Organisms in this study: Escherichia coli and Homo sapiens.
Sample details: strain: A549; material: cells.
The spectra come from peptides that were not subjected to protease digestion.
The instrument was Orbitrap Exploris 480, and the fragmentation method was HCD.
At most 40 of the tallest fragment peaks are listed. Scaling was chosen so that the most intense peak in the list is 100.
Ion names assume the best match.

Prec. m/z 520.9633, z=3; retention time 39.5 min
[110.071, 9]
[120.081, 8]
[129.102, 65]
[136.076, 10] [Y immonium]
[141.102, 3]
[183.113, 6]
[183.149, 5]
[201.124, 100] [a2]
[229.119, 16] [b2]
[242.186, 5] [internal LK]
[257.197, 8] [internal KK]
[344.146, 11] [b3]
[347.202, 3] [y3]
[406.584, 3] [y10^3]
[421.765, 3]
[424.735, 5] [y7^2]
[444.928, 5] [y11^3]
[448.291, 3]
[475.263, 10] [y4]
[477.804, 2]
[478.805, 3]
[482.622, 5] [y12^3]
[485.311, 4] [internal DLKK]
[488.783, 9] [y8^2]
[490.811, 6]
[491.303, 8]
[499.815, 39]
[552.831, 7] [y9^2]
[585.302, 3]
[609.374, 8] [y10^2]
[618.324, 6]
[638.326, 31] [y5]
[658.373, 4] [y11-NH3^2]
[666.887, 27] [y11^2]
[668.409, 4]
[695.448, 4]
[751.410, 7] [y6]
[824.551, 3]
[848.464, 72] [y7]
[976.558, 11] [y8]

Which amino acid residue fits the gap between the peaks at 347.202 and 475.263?
The gap comes to 128.061. The residue that fits is glutamine (Q), residue mass 128.059.

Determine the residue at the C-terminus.
Alanine, i.e. A.

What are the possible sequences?
DLDLKKPIYQRTA
Estimated confidence: near certain